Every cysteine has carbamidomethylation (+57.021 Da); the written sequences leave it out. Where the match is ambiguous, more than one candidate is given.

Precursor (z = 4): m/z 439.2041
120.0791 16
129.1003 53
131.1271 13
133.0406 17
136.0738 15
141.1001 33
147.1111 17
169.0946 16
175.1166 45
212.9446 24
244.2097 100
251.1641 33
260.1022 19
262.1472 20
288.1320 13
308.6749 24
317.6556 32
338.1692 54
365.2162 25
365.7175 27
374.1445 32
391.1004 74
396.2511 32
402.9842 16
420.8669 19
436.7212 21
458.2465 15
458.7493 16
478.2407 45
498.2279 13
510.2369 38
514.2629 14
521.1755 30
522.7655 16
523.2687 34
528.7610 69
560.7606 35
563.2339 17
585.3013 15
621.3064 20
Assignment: VCNM[Oxidation]LTM[Oxidation]QEFHRR
Conf.: confident
Modified residues: oxidation on M4 and oxidation on M7; Monoisotopic mass: 1752.7858 Da; Backbone bonds with an ion: 7 of 12; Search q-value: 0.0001; Order not shown by the fragments: V1-C2, Q8-R12
Fragment matches:
  528.7610 y8-CH4SO^2
  478.2407 y7-CH4SO^2
  175.1166 y1
  510.2369 y7^2
  560.7606 y8^2
  374.1445 b3
  521.1755 b4
  436.7212 y6^2
  260.1022 b2
  133.0406 immonium C(cam)
  120.0791 immonium F

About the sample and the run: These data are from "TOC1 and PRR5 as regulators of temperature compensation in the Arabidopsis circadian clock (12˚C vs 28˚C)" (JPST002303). Organism: Arabidopsis thaliana. The proteins were cleaved with trypsin. The measurements used Orbitrap Exploris 480 as the mass spectrometer and HCD for fragmentation.